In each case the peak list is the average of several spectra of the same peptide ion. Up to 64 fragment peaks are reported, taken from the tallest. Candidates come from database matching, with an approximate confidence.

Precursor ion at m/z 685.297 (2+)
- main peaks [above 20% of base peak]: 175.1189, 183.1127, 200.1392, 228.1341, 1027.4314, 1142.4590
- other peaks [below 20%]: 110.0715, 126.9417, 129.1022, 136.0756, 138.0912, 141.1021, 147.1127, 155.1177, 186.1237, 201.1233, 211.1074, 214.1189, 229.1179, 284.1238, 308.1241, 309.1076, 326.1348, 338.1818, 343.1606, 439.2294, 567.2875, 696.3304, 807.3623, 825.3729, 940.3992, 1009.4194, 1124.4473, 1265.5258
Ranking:
* NLDSDEEQTYR [99%]
Chemical formula: C55H84N16O25; Bonds covered: 9 of 10
Explained peaks: 136.0756 immonium Y, 175.1189 y1, 200.1392 a2, 201.1233 int LD-CO, 211.1074 b2-NH3, 228.1341 b2, 229.1179 int LD, 326.1348 b3-NH3, 338.1818 y2, 343.1606 b3, 439.2294 y3, 567.2875 y4, 696.3304 y5, 807.3623 y6-H2O, 825.3729 y6, 940.3992 y7, 1009.4194 y8-H2O, 1027.4314 y8, 1124.4473 y9-H2O, 1142.4590 y9

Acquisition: Species: Escherichia coli. Precursors were fragmented using HCD.